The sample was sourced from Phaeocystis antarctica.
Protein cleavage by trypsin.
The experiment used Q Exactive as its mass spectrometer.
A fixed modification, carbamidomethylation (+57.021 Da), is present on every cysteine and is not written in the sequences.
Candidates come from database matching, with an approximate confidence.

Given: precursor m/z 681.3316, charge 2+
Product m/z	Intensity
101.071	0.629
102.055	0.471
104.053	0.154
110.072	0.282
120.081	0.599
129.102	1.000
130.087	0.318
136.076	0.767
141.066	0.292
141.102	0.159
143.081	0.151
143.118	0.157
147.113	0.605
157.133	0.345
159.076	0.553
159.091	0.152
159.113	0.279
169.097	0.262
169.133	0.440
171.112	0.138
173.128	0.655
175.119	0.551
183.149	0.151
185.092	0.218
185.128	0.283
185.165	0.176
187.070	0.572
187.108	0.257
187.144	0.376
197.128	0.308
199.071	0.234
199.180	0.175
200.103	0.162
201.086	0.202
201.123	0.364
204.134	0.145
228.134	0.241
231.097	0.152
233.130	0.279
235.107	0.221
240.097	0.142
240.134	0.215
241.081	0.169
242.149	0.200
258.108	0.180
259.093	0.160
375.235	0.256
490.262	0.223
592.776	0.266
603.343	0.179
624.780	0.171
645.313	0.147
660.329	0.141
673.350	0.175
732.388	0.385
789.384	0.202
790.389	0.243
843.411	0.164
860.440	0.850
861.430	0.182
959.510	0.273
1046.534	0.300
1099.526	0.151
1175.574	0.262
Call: GEESVQELDLSR, 0.99
Modified residues: none | Molecular formula: C55H92N16O24 | Theoretical neutral mass: 1360.6470 Da | Matched intensity: 30% | Taxon: Phaeocystis antarctica | Measured neutral mass: 1360.649 Da
Annotated peaks: 175.119: y1, 375.235: y3, 490.262: y4, 603.343: y5, 732.388: y6, 860.440: y7, 959.510: y8, 1046.534: y9, 1175.574: y10, 187.070: b2, 843.411: y7-17, 159.076: a2, 101.071: imm(Q), 102.055: imm(E)